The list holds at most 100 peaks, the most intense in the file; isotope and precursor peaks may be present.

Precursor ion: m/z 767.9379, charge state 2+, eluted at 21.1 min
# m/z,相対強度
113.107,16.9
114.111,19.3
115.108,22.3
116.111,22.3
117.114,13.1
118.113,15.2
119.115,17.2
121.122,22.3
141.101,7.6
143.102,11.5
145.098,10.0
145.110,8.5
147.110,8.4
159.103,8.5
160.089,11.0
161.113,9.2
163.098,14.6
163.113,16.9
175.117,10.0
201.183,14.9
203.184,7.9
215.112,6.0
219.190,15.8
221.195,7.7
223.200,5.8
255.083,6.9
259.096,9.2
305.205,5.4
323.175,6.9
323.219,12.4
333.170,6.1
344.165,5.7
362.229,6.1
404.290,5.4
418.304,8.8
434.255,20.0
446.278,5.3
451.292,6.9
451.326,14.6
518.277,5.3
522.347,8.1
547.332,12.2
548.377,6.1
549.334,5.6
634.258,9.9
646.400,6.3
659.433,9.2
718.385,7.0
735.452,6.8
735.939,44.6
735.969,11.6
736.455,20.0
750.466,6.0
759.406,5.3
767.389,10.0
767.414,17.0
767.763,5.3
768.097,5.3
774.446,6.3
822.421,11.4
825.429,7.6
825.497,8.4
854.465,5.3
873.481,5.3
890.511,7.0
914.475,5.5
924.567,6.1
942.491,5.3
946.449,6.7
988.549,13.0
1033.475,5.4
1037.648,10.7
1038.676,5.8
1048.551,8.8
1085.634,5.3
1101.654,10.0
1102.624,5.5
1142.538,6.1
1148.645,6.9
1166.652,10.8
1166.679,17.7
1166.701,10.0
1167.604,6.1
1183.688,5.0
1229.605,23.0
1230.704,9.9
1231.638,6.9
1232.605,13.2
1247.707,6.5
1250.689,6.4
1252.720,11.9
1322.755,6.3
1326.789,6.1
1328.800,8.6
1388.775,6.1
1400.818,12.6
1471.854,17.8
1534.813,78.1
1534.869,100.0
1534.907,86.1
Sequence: (itraq8)-ELVQNM(ox)LVLR
Probability correct: 0.90
Competing matches: n/a
Matched intensity: 20%
Cleavages seen: 6 of 9
Observed mass: 1533.861 Da
Stretches of unproven order: Q4-L7
Assignments: 113.107 (reporter); 114.111 (reporter); 115.108 (reporter); 116.111 (reporter); 117.114 (reporter); 118.113 (reporter); 119.115 (reporter); 121.122 (reporter); 175.117 (y1); 434.255 (b1); 547.332 (b2); 646.400 (b3); 988.549 (y8); 1037.648 (y9-CH4SO); 1101.654 (y9); 1148.645 (b7); 1183.688 (b8-CH4SO); 1247.707 (b8)

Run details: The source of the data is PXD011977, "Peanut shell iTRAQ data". The sample is from Arachis hypogaea. Proteins were subjected to digestion with trypsin. Measured on TripleTOF 5600.